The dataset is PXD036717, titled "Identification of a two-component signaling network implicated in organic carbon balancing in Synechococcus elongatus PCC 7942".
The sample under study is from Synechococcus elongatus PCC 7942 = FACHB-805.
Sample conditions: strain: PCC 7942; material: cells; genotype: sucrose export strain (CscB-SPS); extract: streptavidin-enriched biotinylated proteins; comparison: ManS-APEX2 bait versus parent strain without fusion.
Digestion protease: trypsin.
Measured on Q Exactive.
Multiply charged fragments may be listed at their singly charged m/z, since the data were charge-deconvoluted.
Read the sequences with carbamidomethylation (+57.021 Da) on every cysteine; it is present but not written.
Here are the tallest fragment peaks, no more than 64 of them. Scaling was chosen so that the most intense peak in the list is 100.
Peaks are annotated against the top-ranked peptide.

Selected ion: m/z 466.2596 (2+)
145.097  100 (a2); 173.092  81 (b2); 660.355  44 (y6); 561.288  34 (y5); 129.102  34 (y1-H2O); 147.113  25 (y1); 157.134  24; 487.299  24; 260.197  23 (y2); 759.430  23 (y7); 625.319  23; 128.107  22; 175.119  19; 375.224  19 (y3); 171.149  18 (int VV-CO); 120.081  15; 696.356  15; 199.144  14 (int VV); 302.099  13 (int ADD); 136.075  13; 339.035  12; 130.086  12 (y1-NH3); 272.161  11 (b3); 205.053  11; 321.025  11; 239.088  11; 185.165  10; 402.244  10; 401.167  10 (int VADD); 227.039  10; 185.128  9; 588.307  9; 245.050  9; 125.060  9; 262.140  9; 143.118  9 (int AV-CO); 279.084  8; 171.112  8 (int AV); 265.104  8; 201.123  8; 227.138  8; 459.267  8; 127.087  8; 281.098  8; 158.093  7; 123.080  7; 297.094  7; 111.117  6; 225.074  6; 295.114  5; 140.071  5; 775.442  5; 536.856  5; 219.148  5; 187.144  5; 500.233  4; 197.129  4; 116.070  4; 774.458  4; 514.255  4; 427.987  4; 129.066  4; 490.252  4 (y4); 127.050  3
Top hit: TAVVADDLK, 0.99
Modified residues: none
Calculated mass: 930.5022 Da
Precursor error: +2.6 ppm
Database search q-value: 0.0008